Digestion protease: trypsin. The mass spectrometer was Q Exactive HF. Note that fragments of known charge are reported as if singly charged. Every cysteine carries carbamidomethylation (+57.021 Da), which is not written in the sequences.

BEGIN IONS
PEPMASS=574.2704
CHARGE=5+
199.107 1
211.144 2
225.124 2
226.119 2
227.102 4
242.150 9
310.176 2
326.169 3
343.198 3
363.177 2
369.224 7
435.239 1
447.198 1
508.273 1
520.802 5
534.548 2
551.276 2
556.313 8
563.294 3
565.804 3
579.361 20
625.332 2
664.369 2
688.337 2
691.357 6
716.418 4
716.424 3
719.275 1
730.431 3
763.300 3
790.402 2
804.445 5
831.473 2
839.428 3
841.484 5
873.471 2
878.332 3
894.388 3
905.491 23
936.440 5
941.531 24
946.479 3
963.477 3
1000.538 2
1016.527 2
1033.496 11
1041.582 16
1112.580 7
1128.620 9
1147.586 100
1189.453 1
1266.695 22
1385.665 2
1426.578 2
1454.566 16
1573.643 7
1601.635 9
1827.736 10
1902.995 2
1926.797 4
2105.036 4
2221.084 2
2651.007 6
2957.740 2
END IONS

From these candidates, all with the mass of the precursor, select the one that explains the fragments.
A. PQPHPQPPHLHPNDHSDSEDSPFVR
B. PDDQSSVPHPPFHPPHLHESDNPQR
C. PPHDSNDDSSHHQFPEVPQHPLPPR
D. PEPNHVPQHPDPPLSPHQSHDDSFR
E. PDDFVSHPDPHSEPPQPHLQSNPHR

Candidate C. b and y ions that find a matching peak: 3 for A, 1 for B, 17 for C, 2 for D and 1 for E.

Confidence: 99%
Identified fragments: 369.224 = y3 | 579.361 = y5 | 716.418 = y6 | 941.531 = y8 | 520.802 = y9++ | 1266.695 = y11 | 1902.995 = y16 | 2105.036 = y18 | 447.198 = b4 | 763.300 = b7 | 878.332 = b8 | 1189.453 = b11 | 1454.566 = b13 | 1601.635 = b14 | 534.548 = b14+++ | 1827.736 = b16 | 1926.797 = b17 | 625.332 = y11-NH3++ | 719.275 = b13-NH3++ | 1426.578 = a13 | 1573.643 = a14 | 326.169 = PEV internal | 363.177 = PQH internal | 688.337 = PEVPQH internal